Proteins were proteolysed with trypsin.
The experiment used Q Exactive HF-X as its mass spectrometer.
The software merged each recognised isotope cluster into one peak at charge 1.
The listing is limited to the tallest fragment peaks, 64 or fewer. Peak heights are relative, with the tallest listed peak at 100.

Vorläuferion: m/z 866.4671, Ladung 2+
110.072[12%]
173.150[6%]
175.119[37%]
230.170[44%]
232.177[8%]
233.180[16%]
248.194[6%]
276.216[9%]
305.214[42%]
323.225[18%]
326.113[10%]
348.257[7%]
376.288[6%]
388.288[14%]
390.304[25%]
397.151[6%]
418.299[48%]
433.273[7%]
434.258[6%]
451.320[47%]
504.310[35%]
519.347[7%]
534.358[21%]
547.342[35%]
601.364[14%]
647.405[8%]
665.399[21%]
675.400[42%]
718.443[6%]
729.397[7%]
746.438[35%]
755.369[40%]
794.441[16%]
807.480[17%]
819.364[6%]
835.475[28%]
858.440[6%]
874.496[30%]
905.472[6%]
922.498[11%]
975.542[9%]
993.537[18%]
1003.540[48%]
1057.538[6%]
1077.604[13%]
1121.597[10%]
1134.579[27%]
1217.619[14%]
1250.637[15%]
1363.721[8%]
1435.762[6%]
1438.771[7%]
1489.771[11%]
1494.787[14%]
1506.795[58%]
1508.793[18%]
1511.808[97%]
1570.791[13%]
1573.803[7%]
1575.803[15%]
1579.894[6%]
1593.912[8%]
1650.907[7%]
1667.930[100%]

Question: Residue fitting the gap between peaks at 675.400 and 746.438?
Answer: Observed difference: 71.038. Matching residue: alanine (A). Residue mass: 71.037.

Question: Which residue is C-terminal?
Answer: Lysine, K.

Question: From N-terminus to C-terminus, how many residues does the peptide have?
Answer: It has 9 residues.

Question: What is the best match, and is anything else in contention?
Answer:
* (tmtpro)-LEQAQEMM(ox)K(tmtpro) | 0.95

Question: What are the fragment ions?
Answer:
- tag ion, 305.21
- a1, 390.30
- b1, 418.30
- y1, 451.32
- a2, 519.35
- y2-CH4SO, 534.36
- b2, 547.34
- a3, 647.41
- y3-CH4SO, 665.40
- b3, 675.40
- a4, 718.44
- y3, 729.40
- b4, 746.44
- y4-CH4SO, 794.44
- y4, 858.44
- b5, 874.50
- y5-CH4SO, 922.50
- a6, 975.54
- y6-CH4SO, 993.54
- b6, 1003.54
- y6, 1057.54
- y7-CH4SO, 1121.60
- b7, 1134.58
- b8-CH4SO, 1217.62
- y8-CH4SO, 1250.64

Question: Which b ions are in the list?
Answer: b1, b2, b3, b4, b5, b6 and b7.